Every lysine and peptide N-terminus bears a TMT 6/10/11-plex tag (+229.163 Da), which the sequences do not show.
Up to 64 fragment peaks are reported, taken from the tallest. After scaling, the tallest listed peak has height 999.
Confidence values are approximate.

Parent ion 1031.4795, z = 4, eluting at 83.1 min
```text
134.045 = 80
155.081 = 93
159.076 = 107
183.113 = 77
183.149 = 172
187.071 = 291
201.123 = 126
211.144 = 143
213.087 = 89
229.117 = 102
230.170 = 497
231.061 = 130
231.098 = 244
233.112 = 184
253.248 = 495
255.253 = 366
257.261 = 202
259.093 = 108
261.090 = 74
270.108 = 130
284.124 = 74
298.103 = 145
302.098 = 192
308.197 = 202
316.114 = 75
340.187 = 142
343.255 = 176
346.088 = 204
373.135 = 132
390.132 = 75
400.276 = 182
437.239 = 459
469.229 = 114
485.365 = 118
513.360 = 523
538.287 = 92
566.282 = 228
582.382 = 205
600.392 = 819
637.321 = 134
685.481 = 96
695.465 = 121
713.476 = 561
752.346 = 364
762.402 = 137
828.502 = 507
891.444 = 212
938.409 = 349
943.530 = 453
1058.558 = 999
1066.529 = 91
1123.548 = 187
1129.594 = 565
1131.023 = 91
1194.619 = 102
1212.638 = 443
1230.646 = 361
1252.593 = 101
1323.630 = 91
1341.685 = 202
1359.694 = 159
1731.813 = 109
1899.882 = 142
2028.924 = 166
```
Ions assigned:
- y1, 134.05
- int DA-CO, 159.08
- int LS-H2O, 183.11
- int PL-CO, 183.15
- int DA, 187.07
- int LS, 201.12
- int PL, 211.14
- int TE-H2O, 213.09
- int ID, 229.12
- intact tag, 230.17
- int DD, 231.06
- int TE, 231.10
- y2, 233.11
- int EE, 259.09
- int ME, 261.09
- int EAD-H2O, 298.10
- int DDA, 302.10
- int PPL, 308.20
- int EAD, 316.11
- int PLE, 340.19
- b1, 343.26
- int DDD, 346.09
- int ADAD, 373.14
- int MEE, 390.13
- b2, 400.28
- int PPLE, 437.24
- int PLEE, 469.23
- a3, 485.37
- b3, 513.36
- int PPLEE, 566.28
- b4-H2O, 582.38
- b4, 600.39
- int PPLEEA, 637.32
- a5, 685.48
- b5-H2O, 695.47
- b5, 713.48
- b6, 828.50
- b7, 943.53
- b8, 1058.56
- y7, 1066.53
- y8, 1123.55
- b9, 1129.59
- y19²⁺, 1131.02
- b10-H2O, 1212.64
- b10, 1230.65
- y9, 1252.59
- y10, 1323.63
- b11-H2O, 1341.69
- b11, 1359.69
- b15, 1731.81
Top hit: LGLSIDDDATEADADMPPLEEADADAEGSKMEEVD
Conf.: secure, 99%
Precursor mass error: +4.3 ppm | Matched intensity: 80% | Bond coverage: 19 of 34 | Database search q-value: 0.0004 | Protein match: Histidine kinase/HSP90-like ATPase domain-containing protein (KIW84_054678, A0A9D5AIS4) | Location: 665-699 | Taxon: Pisum sativum | Neutral mass: 4121.889 Da | Order not fixed by the main ion series: A12-D15, P17-D25, S29-E33

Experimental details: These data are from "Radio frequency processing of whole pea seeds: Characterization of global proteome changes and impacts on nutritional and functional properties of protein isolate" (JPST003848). The origin of the sample is Lathyrus oleraceus subsp. oleraceus. Conditions of this sample: material: seed protein isolate. Digestion was done with trypsin. Tandem mass spectra were obtained on Q Exactive.